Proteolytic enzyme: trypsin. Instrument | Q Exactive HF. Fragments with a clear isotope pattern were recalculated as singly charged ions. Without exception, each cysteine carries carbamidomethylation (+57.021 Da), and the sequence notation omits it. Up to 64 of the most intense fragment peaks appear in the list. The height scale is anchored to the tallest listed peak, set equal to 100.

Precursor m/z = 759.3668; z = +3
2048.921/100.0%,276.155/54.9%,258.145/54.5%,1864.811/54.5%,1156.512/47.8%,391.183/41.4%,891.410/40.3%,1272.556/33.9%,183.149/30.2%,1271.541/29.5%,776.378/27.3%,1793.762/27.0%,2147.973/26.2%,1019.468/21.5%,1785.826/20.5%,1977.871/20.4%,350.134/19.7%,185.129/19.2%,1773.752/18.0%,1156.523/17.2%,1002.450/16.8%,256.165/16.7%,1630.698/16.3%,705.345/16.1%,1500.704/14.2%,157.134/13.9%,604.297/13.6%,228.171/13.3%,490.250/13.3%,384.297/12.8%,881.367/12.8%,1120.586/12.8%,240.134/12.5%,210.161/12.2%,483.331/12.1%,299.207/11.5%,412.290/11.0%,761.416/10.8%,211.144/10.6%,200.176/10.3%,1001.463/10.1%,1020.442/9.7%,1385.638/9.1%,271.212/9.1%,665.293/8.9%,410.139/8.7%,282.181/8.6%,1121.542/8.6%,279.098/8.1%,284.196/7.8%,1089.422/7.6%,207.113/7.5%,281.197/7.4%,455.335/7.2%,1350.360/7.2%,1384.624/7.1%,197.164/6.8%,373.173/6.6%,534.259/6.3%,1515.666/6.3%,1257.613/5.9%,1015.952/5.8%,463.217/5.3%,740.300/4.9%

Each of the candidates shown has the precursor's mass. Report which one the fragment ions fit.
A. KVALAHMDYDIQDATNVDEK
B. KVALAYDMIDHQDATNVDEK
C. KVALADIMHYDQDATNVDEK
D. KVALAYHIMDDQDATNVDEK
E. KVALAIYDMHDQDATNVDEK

Answer: B, KVALAYDMIDHQDATNVDEK. Matched b and y fragment ions: 19 for A, 26 for B, 19 for C, 20 for D and 20 for E.

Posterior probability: 99%
Peak labels: 2048.921 = y18, 276.155 = y2, 258.145 = y2-H2O, 1864.811 = y16, 391.183 = y3, 891.410 = y8, 1272.556 = y11 isotope, 1271.541 = y11, 776.378 = y7, 1793.762 = y15, 2147.973 = y19, 1019.468 = y9, 1977.871 = y17, 350.134 = internal AYD, 185.129 = internal AL, 1156.523 = y10, 1002.450 = y9-NH3, 256.165 = internal ALA, 1630.698 = y14, 705.345 = y6, 1500.704 = b13, 157.134 = internal AL-CO, 604.297 = y5, 228.171 = b2, 490.250 = y4, 384.297 = a4, 1120.586 = b10, 210.161 = b2-H2O, 483.331 = b5, 299.207 = b3, 412.290 = b4, 761.416 = b7, 211.144 = b2-NH3, 200.176 = a2, 1001.463 = y9-H2O, 1385.638 = y12 isotope, 271.212 = a3, 410.139 = internal YDM, 282.181 = b3-NH3, 279.098 = internal YD, 284.196 = internal VAL, 281.197 = b3-H2O, 455.335 = a5, 1384.624 = y12, 373.173 = y3-H2O, 1515.666 = y13, 1257.613 = b11, 1015.952 = y18-H2O 2+, 463.217 = internal LAYD